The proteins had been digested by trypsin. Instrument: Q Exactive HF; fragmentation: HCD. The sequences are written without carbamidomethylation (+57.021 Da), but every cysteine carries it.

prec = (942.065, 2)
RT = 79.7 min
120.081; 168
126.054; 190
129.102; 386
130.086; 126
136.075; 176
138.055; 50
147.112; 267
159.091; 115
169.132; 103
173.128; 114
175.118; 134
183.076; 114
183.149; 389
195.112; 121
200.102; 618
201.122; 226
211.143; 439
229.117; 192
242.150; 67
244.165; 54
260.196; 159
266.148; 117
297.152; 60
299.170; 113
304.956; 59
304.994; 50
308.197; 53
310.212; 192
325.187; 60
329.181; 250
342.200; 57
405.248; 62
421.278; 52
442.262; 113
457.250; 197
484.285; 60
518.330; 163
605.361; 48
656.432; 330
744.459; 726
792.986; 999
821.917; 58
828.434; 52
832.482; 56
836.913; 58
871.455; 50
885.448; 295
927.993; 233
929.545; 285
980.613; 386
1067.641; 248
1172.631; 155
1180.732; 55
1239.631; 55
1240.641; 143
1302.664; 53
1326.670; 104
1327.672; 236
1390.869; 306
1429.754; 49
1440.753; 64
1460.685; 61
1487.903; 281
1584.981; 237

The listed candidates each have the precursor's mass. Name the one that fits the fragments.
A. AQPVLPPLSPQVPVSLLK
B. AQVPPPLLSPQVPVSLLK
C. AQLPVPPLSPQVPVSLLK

Best fit: B
Matches (b and y ions) = 10 for A, 12 for B and 7 for C.

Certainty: 0.99
Assignments: {"129.102": "y1-H2O+", "130.086": "y1-NH3+", "147.112": "y1+", "173.128": "int LS-CO", "183.076": "b2-NH3+", "183.149": "int PL-CO", "195.112": "int PP", "200.102": "b2+", "201.122": "int LS", "211.143": "int PL", "260.196": "y2+", "299.170": "b3+", "308.197": "int PPL", "325.187": "int QVP", "405.248": "int PPPL", "421.278": "int PPLL", "518.330": "int PPPLL", "605.361": "int PPPLLS", "656.432": "y6+", "744.459": "y14++", "792.986": "y15++", "980.613": "y9+", "1067.641": "y10+", "1180.732": "y11+", "1390.869": "y13+", "1487.903": "y14+"}